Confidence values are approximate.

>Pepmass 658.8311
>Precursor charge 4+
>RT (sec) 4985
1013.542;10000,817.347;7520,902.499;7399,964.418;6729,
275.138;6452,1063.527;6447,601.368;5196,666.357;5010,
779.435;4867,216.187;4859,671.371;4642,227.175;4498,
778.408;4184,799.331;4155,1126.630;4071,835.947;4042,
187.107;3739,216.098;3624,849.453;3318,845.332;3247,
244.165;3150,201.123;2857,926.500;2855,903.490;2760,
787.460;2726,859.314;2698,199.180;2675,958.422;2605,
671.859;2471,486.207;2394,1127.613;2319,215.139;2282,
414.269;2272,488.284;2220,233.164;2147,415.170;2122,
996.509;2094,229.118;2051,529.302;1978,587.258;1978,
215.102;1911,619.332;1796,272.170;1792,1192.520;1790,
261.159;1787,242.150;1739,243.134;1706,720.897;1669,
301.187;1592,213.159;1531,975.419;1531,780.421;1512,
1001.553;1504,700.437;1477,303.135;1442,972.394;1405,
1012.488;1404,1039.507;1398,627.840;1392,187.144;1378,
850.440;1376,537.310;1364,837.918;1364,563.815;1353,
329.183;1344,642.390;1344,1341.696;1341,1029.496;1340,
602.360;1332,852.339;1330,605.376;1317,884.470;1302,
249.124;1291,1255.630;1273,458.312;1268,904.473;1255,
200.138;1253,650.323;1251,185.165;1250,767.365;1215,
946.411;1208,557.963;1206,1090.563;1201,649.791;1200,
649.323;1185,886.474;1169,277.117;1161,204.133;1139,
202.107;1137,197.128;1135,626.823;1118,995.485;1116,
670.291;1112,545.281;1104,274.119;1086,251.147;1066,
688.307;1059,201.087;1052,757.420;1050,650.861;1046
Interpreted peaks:
244.165: y2+ +PK
301.187: y3+ +G
414.269: y4+ +L
529.302: y5+ +D
666.357: y6+ +H
779.435: y7+ +I
926.500: y8+ +F
1013.542: y9+ +S
1126.630: y10+ +L
563.815: y10++
627.840: y11++ +Q
1341.696: y12+ +S
671.371: y12++
720.897: y13++ +V
778.408: y14++ +D
415.170: b3+ +NYH
486.207: b4+ +A
587.258: b5+ +T
688.307: b6+ +T
817.347: b7+ +E
964.418: b8+ +F
1192.520: b10+ +LD
649.323: y6-NH3+
996.509: y9-NH3+
619.332: y11-NH3++
670.291: b6-H2O+
799.331: b7-H2O+
946.411: b8-H2O+
329.183: internal-SQL
Ranking:
* NYHATTEFLDVSQLSFIHDLGPK	99%
Modifications: none
Chemical formula: C120H178N30O37
Calculated monoisotopic mass: 2631.2969 Da
Backbone bonds with an ion: 19 of 22
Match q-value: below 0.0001
Protein's organism: Mus musculus
Observed mass: 2631.295 Da

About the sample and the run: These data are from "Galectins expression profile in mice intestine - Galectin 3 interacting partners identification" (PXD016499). The sample analysed here came from Mus musculus. The sample: strain: C57BL/6; material: jejunum enterocytes. Digested with trypsin. Fragmentation technique: HCD.